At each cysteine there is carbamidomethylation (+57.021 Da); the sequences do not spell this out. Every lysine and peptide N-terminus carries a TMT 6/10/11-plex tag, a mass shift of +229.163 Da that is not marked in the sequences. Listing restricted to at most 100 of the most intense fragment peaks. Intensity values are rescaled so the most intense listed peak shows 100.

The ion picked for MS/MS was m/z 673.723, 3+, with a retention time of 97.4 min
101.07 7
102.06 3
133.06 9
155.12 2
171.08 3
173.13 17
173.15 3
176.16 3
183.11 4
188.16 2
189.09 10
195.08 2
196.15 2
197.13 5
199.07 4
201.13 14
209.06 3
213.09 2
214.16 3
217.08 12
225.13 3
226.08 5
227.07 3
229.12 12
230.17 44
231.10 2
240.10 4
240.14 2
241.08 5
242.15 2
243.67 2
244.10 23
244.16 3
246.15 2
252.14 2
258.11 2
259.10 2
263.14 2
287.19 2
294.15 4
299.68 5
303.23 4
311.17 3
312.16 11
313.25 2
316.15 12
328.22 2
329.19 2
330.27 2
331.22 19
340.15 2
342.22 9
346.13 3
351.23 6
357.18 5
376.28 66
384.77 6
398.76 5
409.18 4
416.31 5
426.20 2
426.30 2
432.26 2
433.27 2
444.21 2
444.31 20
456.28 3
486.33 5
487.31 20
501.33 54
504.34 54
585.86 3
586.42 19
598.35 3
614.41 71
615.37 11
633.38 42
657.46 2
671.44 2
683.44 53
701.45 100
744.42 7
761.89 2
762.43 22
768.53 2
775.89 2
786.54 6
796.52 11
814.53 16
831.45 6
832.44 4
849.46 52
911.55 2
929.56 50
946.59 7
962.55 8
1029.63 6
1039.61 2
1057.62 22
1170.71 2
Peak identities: imm Q 101.07 | imm E 102.06 | internal LS-CO 173.13 | internal LS-H2O 183.11 | internal SE-CO 189.09 | internal SE-H2O 199.07 | internal LS 201.13 | internal QL-CO 214.16 | internal SE 217.08 | internal ID 229.12 | cleaved tag 230.17 | internal EE-CO 231.10 | internal EQ-H2O 240.10 | internal EE-H2O 241.08 | internal QL 242.15 | internal DQ 244.10 | y2-NH3++ 244.16 | internal EQ 258.11 | internal EE 259.10 | a1 303.23 | internal QLS-H2O 311.17 | internal SID 316.15 | internal QLS 329.19 | b1 331.22 | internal SEE 346.13 | internal IDQ 357.18 | y1 376.28 | a2 416.31 | b2-H2O 426.30 | internal SIDQ 444.21 | b2 444.31 | y2-H2O 486.33 | y2-NH3 487.31 | b3 501.33 | y2 504.34 | a4 586.42 | b4 614.41 | y3-H2O 615.37 | y3 633.38 | b5-H2O 683.44 | b5 701.45 | y4-H2O 744.42 | y4 762.43 | a6 786.54 | b6-H2O 796.52 | b6 814.53 | y5-H2O 831.45 | y5-NH3 832.44 | y5 849.46 | b7-H2O 911.55 | b7 929.56 | y6 962.55 | a8 1029.63 | b8-H2O 1039.61 | b8 1057.62 | b9 1170.71
Possible peptides:
#1 TLGLSIDQLSEEQK	0.99
Modifications: only the fixed ones
Chemical formula: C82[13C]8H153N19[15N]2O30
Explained intensity: 87%
Protein's organism: Desulfitobacterium hafniense
Precursor neutral mass: 2018.147 Da
Residues whose order the peaks leave open: none

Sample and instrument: The sample originates from Desulfitobacterium hafniense DCB-2. Proteolysis was carried out with trypsin. MS instrument: Orbitrap Fusion Lumos | fragmentation: HCD.